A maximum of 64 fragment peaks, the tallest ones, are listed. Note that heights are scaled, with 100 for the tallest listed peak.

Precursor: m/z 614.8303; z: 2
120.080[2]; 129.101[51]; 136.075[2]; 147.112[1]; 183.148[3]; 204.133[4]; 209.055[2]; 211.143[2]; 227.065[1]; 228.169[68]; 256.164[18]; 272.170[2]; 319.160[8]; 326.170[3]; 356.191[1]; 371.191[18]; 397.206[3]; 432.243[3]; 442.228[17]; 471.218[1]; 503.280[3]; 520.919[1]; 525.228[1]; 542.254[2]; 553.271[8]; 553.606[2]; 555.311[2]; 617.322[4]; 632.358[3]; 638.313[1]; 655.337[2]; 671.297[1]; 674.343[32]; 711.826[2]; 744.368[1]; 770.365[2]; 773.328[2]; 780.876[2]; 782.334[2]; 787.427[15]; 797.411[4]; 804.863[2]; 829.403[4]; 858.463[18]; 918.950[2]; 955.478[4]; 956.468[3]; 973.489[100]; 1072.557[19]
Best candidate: [Carbamidomethyl]-VVDALGNAIDGK, 70%
Measured neutral mass: 1227.646 Da
Marked peaks:
a1	129.101
y1	147.112
y2	204.133
a2	228.169
b2	256.164
y3	319.160
int. ALGN	356.191
b3	371.191
y4	432.243
b4	442.228
y5	503.280
b5	555.311
y6	617.322
y7	674.343
y8	787.427
b8	797.411
y9	858.463
y10-H2O	955.478
y10-NH3	956.468
y10	973.489
y11	1072.557

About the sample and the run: Material from Homo sapiens was analysed. Enzyme used for proteolysis: trypsin. The peptide ions were fragmented by HCD; the mass spectrometer was Orbitrap Fusion Lumos.